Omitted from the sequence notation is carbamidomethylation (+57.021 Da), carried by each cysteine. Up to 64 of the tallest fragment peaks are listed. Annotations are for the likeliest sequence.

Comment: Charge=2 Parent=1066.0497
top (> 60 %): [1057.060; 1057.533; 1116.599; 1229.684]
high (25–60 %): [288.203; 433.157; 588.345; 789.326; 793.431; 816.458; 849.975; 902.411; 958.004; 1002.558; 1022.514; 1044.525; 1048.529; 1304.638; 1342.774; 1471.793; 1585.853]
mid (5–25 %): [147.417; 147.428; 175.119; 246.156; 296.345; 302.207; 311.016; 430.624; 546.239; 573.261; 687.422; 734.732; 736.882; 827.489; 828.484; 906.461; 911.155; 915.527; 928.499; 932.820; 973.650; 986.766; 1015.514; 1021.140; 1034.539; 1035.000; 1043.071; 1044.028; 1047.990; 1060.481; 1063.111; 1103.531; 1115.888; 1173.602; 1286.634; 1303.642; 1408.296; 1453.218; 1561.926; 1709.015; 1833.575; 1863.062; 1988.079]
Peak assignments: 175.119: y1 +R | 288.203: y2 +L | 588.345: y5 +GKD | 687.422: y6 +V | 816.458: y7 +E | 915.527: y8 +V | 1002.558: y9 +S | 1116.599: y10 +N | 1229.684: y11 +L | 1342.774: y12 +I | 1585.853: y14 +NE | 793.431: y14++ | 849.975: y15++ +I | 958.004: y17++ +TD | 433.157: b4 | 546.239: b5 +I | 789.326: b7 +NE | 902.411: b8 +I | 1057.533: precursor-NH3++
Proposed sequence: TDTDINEILNSVEVGKDLR (almost certain, 99%)
Precursor error: +2.1 ppm; Matched intensity: 49%; Bonds covered: 13 of 18

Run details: Conditions of this sample: run type: standard. The fragments were produced by HCD. The sample consists of synthetic peptides.